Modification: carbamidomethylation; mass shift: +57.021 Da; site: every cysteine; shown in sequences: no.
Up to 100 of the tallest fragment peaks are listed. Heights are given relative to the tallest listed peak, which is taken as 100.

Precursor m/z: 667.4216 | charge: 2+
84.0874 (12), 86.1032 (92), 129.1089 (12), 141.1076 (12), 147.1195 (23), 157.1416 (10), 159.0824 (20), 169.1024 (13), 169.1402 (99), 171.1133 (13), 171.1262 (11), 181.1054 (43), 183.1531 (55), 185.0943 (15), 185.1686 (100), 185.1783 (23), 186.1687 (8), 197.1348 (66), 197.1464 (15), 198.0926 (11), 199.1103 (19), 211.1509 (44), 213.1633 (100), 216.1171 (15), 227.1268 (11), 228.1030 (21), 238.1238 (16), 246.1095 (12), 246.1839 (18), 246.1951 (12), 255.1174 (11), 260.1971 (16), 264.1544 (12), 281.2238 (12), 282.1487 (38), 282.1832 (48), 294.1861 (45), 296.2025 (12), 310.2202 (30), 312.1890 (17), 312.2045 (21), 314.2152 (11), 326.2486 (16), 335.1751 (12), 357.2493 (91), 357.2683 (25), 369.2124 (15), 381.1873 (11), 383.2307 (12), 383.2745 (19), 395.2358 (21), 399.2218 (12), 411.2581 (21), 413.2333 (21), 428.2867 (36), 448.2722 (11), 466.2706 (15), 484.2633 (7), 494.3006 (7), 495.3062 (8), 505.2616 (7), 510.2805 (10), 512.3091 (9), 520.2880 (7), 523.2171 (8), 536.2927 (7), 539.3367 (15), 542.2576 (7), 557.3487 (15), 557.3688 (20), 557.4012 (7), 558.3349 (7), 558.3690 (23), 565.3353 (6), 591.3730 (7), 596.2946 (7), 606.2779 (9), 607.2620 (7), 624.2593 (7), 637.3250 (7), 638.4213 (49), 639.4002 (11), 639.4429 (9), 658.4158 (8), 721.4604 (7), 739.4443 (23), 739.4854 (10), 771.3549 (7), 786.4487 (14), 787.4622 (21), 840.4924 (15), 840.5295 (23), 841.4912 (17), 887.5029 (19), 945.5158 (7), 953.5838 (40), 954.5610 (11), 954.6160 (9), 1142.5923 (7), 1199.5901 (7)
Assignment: LAPVITTPIAPLK [99%]
Mods: none | Molecular formula: C64H112N14O16 | Matched intensity: 17% | Backbone bonds with an ion: 8 of 12 | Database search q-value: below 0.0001 | Protein match: Flagellum-specific ATP synthase (fliI, O07025) | Location: 121-133 | Taxon: Helicobacter pylori | Precursor neutral mass: 1332.829 Da
Fragment assignments: 260.1971 -> y2; 282.1832 -> b3; 357.2493 -> y3; 411.2581 -> y4-NH3; 428.2867 -> y4; 638.4213 -> y6; 658.4158 -> parent-H2O(2+); 721.4604 -> y7-H2O; 739.4854 -> y7; 840.5295 -> y8; 953.5838 -> y9

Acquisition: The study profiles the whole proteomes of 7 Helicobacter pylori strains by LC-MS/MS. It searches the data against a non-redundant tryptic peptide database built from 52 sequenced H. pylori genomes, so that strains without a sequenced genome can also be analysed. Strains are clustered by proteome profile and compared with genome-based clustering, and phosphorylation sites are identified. Sample conditions: organism: Helicobacter pylori. The proteins had been digested by trypsin.